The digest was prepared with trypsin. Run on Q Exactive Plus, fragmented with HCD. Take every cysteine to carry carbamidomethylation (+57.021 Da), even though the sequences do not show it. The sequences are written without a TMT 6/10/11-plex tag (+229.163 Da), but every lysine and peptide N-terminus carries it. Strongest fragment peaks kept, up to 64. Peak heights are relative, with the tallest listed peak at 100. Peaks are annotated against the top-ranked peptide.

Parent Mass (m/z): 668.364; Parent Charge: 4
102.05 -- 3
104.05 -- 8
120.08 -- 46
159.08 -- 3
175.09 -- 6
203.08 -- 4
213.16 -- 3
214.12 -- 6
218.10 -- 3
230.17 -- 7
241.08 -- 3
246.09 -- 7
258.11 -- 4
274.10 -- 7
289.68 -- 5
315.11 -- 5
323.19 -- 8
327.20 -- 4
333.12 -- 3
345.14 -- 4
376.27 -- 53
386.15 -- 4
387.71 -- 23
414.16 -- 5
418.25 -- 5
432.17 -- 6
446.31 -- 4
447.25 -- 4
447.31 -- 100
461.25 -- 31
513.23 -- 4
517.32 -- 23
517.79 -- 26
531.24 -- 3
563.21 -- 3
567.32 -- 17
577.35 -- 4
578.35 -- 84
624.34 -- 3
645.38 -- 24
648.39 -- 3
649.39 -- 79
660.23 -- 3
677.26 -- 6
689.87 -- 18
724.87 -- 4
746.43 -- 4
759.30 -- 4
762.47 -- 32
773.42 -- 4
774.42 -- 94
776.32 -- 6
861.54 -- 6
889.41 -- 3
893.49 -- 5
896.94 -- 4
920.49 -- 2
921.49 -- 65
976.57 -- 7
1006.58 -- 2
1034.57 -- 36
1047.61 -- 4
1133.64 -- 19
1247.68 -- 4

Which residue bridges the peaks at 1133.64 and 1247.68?
The residue matching the gap of 114.04 is asparagine (N), residue mass 114.04.

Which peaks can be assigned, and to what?
376.27 y1 +K, 447.31 y2 +A, 578.35 y3 +M, 289.68 y3²⁺, 649.39 y4 +A, 762.47 y5 +L, 861.54 y6 +V, 976.57 y7 +D, 1047.61 y8 +A, 418.25 b2 +ST, 517.32 b3 +V, 645.38 b4 +Q, 774.42 b5 +E, 921.49 b6 +F, 1034.57 b7 +L, 1133.64 b8 +V, 1247.68 b9 +N, 746.43 a5, 893.49 a6, 1006.58 a7, 159.08 internal SA, 175.09 internal AM-CO, 203.08 internal AM, 213.16 internal LV, 214.12 internal VN, 218.10 internal NM-CO, 246.09 internal NM, 258.11 internal QE, 274.10 internal SAD, 315.11 internal NMS-H2O, 327.20 internal LVN, 333.12 internal NMS, 345.14 internal ASAD, 102.05 imm(E), 104.05 imm(M), 120.08 imm(F), 230.17 intact tag

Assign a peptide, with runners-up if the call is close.
STVQEFLVNMSASADVLAMAK (90%)

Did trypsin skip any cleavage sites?
No.

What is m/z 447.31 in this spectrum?
m/z 447.31 is labelled y2, which refers to the last 2 residues (AK), charge 1+.

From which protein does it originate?
Cytochrome b-c1 complex subunit Rieske, mitochondrial (CTHT_0036520, G0S7E0, Chaetomium thermophilum), residues 91 to 111.